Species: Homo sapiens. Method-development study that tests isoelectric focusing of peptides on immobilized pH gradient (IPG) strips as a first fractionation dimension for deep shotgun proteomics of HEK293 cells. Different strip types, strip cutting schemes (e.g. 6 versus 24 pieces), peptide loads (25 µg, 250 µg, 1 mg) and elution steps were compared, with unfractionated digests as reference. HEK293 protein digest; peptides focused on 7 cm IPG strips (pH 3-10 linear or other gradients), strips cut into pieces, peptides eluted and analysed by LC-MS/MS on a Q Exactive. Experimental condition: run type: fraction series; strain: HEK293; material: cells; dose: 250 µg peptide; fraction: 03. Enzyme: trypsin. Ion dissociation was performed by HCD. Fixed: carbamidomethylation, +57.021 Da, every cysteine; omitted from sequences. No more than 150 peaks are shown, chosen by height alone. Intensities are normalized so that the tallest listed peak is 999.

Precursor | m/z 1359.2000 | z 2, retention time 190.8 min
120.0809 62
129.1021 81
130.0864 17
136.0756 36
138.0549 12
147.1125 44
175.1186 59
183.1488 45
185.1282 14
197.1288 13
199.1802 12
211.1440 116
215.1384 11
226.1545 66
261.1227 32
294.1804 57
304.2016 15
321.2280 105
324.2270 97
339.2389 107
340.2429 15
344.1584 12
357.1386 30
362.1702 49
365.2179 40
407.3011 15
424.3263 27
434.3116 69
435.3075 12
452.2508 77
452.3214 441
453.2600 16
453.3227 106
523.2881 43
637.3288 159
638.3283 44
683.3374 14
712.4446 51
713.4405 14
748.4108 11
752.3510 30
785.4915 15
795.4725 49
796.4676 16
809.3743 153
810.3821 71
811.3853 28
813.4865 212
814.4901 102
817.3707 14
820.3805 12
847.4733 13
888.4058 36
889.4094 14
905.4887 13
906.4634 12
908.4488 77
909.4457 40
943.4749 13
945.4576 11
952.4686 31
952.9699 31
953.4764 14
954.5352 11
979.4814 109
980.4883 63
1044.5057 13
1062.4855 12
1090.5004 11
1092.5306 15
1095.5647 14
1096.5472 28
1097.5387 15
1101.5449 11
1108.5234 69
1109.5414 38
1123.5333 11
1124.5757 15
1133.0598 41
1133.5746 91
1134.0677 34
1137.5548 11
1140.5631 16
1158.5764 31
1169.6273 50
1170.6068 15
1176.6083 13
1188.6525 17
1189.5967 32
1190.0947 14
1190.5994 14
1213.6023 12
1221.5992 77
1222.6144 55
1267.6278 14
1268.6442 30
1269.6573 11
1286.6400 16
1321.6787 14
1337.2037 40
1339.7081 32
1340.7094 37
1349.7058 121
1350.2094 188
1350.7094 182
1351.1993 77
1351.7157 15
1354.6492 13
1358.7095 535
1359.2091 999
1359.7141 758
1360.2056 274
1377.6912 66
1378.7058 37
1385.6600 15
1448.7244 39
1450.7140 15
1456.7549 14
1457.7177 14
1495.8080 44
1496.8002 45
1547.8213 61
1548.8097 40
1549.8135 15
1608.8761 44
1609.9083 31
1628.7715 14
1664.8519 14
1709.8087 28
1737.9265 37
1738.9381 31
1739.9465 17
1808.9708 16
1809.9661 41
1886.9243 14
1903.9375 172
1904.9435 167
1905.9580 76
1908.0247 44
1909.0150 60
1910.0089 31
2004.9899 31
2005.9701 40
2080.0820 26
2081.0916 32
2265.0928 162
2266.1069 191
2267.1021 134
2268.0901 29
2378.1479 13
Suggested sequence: KPLLPYTPGSDVAGVIEAVGDNASAFK as its M+1 isotope - 0.90
Monoisotopic mass: 2715.4119 Da
Intensity explained: 88%
Protein match: Quinone oxidoreductase (CRYZ, Q08257)
Location: 62-88
Fragment ions: immonium F at 120.08, y1-H2O at 129.10, y1-NH3 at 130.09, immonium Y at 136.08, y1 at 147.11, int PL-CO at 183.15, int PL at 211.14, b2 at 226.15, int PY at 261.12, y2 at 294.18, b3-H2O at 321.23, int PLL at 324.23, b3 at 339.24, b3 M+1 at 340.24, int NASA at 344.16, int PGSD at 357.14, int PYT at 362.17, y3 at 365.22, a4 at 424.33, b4-H2O at 434.31, y4 at 452.25, b4 at 452.32, b4 M+1 at 453.32, y5 at 523.29, y6 at 637.33, y6 M+1 at 638.33, b6 at 712.44, b15^2 at 748.41, y7 at 752.35, a7 at 785.49, b7-H2O at 795.47, y8 at 809.37, y8 M+1 at 810.38, y8 M+2 at 811.39, b7 at 813.49, b7 M+1 at 814.49, y9 at 908.45, y9 M+1 at 909.45, y20-H2O^2 at 943.47, y20^2 at 952.47, y20^2 M+1 at 952.97, y20^2 M+2 at 953.48, b19^2 at 954.54, y10 at 979.48, y10 M+1 at 980.49, y11-H2O at 1090.50, y11 at 1108.52, b23-NH3^2 at 1124.58, y23^2 at 1133.06, b11 at 1169.63, b24^2 at 1176.61, y24^2 at 1189.60, y24^2 M+1 at 1190.09, y24^2 M+2 at 1190.60, y12 at 1221.60, b13 at 1339.71, b13 M+1 at 1340.71, precursor-H2O^2 at 1349.71, precursor-H2O^2 M+1 at 1350.21, precursor-H2O^2 M+2 at 1350.71, precursor-H2O^2 M+3 at 1351.20, precursor^2 at 1358.71, precursor^2 M+1 at 1359.21, precursor^2 M+2 at 1359.71, precursor^2 M+3 at 1360.21, y14 at 1377.69, y14 M+1 at 1378.71, y15 at 1448.72, b15 at 1495.81, b15 M+1 at 1496.80, y16 at 1547.82, b16 at 1608.88, b17 at 1737.93, b17 M+1 at 1738.94, b17 M+2 at 1739.95, b18 at 1808.97, b18 M+1 at 1809.97, y20-NH3 at 1886.92, y20 at 1903.94, y20 M+1 at 1904.94, y20 M+2 at 1905.96, b19 at 1908.02, b19 M+1 at 1909.02, b19 M+2 at 1910.01, y21 at 2004.99, b21 at 2080.08, b21 M+1 at 2081.09, y23 at 2265.09, y23 M+1 at 2266.11, y23 M+2 at 2267.10, y23 M+3 at 2268.09, y24 at 2378.15